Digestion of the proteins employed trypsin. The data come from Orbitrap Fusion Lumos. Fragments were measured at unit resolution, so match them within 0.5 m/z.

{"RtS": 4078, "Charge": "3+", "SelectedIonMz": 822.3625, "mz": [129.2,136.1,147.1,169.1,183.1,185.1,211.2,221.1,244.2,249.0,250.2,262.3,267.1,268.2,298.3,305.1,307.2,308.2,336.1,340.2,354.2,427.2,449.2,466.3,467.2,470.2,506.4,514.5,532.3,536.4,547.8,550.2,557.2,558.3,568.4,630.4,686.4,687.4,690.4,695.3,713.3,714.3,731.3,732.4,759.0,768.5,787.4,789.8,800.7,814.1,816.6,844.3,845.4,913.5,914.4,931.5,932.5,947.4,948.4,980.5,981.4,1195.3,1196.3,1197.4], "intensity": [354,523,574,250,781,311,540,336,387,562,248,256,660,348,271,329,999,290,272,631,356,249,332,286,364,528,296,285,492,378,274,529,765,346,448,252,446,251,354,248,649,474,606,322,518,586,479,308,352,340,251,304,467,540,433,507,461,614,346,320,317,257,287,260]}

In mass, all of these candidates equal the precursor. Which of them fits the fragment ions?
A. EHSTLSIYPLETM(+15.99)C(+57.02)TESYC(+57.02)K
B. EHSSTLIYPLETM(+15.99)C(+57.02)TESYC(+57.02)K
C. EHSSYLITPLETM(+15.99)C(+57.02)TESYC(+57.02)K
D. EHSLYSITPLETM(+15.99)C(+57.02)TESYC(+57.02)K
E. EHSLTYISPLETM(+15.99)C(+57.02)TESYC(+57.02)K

E
Ion types: b and y; matched: 16 for A, 16 for B, 15 for C, 16 for D and 18 for E.

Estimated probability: 0.99
Peak assignments:
- immonium Y, 136.1
- y1+, 147.1
- b2+, 267.1
- y2+, 307.2
- b3-H2O+, 336.1
- b3+, 354.2
- b8++, 466.3
- b4+, 467.2
- y3+, 470.2
- y8++, 547.8
- b5-H2O+, 550.2
- y4+, 557.2
- y4+ 13C, 558.3
- b5+, 568.4
- y5+ or b12++, 686.4
- b6-H2O+, 713.3
- b6+, 731.3
- b6+ 13C, 732.4
- y6+, 787.4
- precursor-H2O+++, 816.6
- b8+, 931.5
- y7+, 947.4
- y7+ 13C, 948.4
- y9+, 1195.3